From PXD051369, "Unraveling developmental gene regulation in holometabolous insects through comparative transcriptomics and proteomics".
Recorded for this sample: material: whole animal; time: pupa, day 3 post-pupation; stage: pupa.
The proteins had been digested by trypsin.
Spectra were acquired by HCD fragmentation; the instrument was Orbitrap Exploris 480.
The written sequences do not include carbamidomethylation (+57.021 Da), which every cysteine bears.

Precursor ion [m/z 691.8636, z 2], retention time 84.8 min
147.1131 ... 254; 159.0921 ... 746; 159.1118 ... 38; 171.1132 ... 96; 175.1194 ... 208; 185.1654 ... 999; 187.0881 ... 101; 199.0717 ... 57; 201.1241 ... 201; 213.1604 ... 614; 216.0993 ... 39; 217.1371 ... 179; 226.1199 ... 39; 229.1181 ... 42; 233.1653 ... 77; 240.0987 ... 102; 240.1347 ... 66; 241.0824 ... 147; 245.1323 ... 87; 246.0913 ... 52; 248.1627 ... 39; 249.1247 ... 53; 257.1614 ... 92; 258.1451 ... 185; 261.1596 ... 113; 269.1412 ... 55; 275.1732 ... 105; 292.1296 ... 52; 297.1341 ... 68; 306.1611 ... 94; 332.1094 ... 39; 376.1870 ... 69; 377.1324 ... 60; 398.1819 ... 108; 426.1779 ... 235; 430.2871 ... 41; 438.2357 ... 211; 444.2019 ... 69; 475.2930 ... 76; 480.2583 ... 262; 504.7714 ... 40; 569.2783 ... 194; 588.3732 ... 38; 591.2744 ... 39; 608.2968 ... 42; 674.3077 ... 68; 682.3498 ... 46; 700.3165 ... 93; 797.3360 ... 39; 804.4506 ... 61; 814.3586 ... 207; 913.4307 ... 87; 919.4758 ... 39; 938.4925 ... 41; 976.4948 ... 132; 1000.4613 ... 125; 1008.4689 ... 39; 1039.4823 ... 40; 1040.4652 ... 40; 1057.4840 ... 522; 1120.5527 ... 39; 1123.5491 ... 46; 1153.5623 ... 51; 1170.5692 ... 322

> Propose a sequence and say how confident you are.
LVIGSVNMMYQK, 99%

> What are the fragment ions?
y1 147.1131; internal IG 171.1132; a2 185.1654; b2 213.1604; internal NM 246.0913; y2-H2O 257.1614; y2-NH3 258.1451; y2 275.1732; internal YQ 292.1296; internal NMM 377.1324; y3 438.2357; y4 569.2783; y5 700.3165; y6-NH3 797.3360; y6 814.3586; y7 913.4307; y8 1000.4613; y9-H2O 1039.4823; y9-NH3 1040.4652; y9 1057.4840; y10 1170.5692